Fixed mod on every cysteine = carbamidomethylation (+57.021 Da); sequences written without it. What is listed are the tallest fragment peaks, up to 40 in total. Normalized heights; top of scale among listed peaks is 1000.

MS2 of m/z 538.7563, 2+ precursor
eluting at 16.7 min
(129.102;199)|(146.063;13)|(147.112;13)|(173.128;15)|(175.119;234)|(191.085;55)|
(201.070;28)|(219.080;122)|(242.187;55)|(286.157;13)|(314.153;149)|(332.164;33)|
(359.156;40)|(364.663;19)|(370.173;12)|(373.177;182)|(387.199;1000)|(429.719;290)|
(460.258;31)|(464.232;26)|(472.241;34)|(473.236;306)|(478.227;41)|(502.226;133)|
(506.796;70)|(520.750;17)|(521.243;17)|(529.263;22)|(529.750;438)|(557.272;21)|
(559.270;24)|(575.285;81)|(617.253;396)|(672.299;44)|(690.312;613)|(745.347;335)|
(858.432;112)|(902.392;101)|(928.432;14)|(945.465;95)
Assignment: MSIKDDPDR
Certainty: 99%
PTMs: none
Elemental formula: C43H73N13O17S
Matched intensity: 92%
Precursor neutral mass: 1075.498 Da
Order not shown by the fragments: P7-D8
Matched peaks: y1 175.119, y3 387.199, y4 502.226, y5 617.253, y6 745.347, y6(2+) 373.177, y7 858.432, y7(2+) 429.719, y8 945.465, y8(2+) 473.236, b2 219.080, b3 332.164, b4 460.258, b5 575.285, b6 690.312, b8 902.392, y3-NH3 370.173, y6-NH3(2+) 364.663, y8-NH3 928.432, y8-H2O(2+) 464.232, b2-H2O 201.070, b3-H2O 314.153, b5-H2O 557.272, b6-H2O 672.299, a2 191.085, prec-H2O(2+) 529.750, internal-IK 242.187, internal-KDD 359.156, internal-IKDD 472.241

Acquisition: Sample details: run type: standard. Method used for fragmentation: HCD. The sample consists of synthetic peptides.